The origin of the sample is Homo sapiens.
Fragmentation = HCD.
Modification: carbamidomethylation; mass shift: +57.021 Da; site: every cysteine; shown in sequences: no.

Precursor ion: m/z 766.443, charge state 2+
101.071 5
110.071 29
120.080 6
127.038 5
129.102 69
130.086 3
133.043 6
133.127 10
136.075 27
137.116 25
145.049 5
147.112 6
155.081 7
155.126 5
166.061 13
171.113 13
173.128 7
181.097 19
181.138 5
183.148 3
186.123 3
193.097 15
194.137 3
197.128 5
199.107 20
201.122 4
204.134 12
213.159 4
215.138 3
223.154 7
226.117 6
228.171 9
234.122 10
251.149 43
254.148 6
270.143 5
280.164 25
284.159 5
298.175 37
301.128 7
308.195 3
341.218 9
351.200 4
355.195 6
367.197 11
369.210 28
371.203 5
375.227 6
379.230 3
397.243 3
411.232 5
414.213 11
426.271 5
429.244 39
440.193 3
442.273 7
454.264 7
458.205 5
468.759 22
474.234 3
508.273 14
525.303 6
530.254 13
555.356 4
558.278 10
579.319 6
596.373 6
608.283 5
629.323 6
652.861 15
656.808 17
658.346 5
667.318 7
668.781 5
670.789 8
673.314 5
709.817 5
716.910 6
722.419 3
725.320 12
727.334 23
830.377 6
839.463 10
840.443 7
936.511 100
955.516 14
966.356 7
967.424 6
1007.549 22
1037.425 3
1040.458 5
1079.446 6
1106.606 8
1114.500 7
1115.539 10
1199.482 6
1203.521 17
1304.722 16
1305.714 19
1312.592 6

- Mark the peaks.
  y1 +K at 147.112, y2 +G at 204.134, y5 +PGA at 429.244, y7 +AE at 629.323, y9 +PL at 839.463, y10 +P at 936.511, y10²⁺ at 468.759, y11 +A at 1007.549, y12 +V at 1106.606, y14 +PT at 1304.722, y14²⁺ at 652.861, y15²⁺ +K at 716.910, b2 +VK at 228.171, b4 +PT at 426.271, b6 +VA at 596.373, y1-H2O at 129.102, y1-NH3 at 130.086, y2-H2O at 186.123, y9-H2O²⁺ at 411.232, b3-NH3 at 308.195, PGA internal at 226.117, PTV-H2O internal at 280.164, PTV internal at 298.175, PTVA internal at 369.210, APPL internal at 379.230, PPLAE internal at 508.273, y14 M+1 at 1305.714

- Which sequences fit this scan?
  VKPTVAPPLAEPGAGK (very high)

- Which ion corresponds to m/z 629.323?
  m/z 629.323 is labelled y7, which refers to the last 7 residues (AEPGAGK), charge 1+.

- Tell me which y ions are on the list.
  y1, y2, y5, y7, y9, y10, y11, y12, y14 and y15.